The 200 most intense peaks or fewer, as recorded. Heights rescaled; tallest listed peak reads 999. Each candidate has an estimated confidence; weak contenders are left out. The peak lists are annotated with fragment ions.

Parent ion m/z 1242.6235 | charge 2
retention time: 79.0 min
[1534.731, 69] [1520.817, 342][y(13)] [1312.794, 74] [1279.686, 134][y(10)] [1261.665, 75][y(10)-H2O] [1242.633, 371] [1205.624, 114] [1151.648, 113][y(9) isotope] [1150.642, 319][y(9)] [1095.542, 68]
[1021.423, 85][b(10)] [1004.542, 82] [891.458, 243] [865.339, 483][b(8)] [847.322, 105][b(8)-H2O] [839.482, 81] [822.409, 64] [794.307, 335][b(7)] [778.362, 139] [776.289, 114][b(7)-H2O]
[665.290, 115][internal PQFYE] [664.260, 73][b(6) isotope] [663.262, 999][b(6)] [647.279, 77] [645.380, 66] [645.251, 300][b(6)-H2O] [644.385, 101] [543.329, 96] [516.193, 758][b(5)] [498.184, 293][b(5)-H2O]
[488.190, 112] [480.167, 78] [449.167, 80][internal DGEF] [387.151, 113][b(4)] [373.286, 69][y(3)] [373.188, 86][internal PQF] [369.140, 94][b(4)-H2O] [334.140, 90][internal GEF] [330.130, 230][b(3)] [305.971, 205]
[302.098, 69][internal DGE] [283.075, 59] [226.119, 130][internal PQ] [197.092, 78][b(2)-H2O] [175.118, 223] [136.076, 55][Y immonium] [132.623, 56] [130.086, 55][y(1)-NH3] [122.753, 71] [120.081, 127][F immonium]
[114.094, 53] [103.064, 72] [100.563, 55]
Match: [+42.0106]-TADGEFMAVGAIEPQFYELLIK 0.90
PTMs: acetylation on the N-terminus; Elemental formula: C115H174N24O35S; Calculated mass: 2483.2294 Da; Intensity explained: 69%; Precursor neutral mass: 2483.232 Da

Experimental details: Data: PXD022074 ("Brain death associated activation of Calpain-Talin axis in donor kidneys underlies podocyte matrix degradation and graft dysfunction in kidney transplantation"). organism=Homo sapiens. Experimental condition: run type: fraction series; material: kidney cortex biopsy, pooled; fraction: gel slice 15. The proteins had been digested by trypsin. The mass spectrometer was Q Exactive HF.